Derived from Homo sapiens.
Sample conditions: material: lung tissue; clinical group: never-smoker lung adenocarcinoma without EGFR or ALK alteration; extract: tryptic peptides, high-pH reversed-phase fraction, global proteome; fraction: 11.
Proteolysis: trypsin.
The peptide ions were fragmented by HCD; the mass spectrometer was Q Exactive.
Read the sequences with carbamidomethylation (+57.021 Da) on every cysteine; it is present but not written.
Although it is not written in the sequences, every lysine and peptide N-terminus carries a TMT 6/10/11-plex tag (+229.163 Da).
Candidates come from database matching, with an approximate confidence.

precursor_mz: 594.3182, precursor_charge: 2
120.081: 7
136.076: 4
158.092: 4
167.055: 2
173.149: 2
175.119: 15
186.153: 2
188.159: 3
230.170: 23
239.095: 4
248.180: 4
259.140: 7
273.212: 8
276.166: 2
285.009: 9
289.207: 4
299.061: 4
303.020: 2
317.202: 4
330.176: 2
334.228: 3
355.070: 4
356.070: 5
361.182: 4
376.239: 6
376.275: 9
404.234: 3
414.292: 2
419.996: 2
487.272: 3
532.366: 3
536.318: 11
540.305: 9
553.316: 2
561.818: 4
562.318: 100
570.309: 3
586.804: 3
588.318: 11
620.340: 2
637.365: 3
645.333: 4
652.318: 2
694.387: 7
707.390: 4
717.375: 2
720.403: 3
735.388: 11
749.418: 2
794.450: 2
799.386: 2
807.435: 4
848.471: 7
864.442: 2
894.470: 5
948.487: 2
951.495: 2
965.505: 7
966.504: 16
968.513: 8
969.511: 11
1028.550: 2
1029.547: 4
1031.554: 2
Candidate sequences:
- SSM[+15.9949]TFLTR (firm, 99%)
PTMs: oxidation on M3
Molecular formula: C48[13C]4H87N12[15N]O16S
Calculated mass: 1186.6219 Da
Precursor error: -0.0 ppm
Bonds covered: 7 of 7
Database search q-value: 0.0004
From protein: RNA-splicing ligase RtcB homolog (RTCB, Q9Y3I0)
Order not shown by the fragments: none
Peak assignments:
* 120.081 = Imm-F
* 158.092 = y1-NH3
* 175.119 = y1
* 230.170 = whole tag
* 259.140 = y2-NH3
* 276.166 = y2
* 289.207 = a1
* 317.202 = b1
* 376.239 = a2
* 404.234 = b2
* 487.272 = b3-CH4SO
* 536.318 = y4
* 562.318 = prec-CH4SO^2+
* 588.318 = b4-CH4SO
* 620.340 = y5-NH3
* 637.365 = y5
* 652.318 = b4
* 720.403 = y6-CH4SO
* 735.388 = b5-CH4SO
* 799.386 = b5
* 807.435 = y7-CH4SO
* 848.471 = b6-CH4SO